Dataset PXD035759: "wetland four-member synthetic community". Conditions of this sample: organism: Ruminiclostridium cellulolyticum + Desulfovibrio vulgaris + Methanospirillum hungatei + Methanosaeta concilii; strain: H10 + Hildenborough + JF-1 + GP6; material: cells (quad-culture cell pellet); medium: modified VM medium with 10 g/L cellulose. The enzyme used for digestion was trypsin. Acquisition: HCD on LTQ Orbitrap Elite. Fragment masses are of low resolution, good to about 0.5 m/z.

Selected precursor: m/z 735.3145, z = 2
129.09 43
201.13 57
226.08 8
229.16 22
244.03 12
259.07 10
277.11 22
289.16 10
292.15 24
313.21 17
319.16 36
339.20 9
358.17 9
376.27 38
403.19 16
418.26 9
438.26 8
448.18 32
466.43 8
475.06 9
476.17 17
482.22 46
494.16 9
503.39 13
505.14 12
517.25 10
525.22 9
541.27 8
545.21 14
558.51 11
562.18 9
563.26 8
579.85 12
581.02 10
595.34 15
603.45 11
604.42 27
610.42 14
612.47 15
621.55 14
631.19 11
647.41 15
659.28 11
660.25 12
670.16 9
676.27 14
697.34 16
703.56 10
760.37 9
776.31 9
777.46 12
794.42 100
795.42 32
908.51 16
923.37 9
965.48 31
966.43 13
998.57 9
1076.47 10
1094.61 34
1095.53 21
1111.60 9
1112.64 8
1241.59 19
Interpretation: DIM[Oxidation]EGNPSQYKGD
Confidence: 0.99
Not ruled out: -
Formula: C60H92N16O25S; Calculated mass: 1468.6140 Da; Error: +0.3 ppm; Explained intensity: 51%; Bond coverage: 9 of 12; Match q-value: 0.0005; Protein match: Sulfatase-modifying factor enzyme-like domain-containing protein (Ccel_1865, B8I370); Position in protein: 78-90; Measured neutral mass: 1468.614 Da; Cleavage: one end was not made by the enzyme; Stretches of unproven order: D1-I2, K11-D13
Peak annotations:
- 319.16: y3
- 482.22: y4
- 610.42: y5
- 697.34: y6
- 794.42: y7
- 908.51: y8
- 965.48: y9
- 1094.61: y10
- 1241.59: y11
- 621.55: y11^2+
- 229.16: b2
- 376.27: b3
- 505.14: b4
- 562.18: b5
- 676.27: b6
- 1076.47: y10-H2O
- 358.17: b3-H2O
- 659.28: b6-NH3
- 201.13: a2
- 795.42: y7 isotope
- 966.43: y9 isotope
- 1095.53: y10 isotope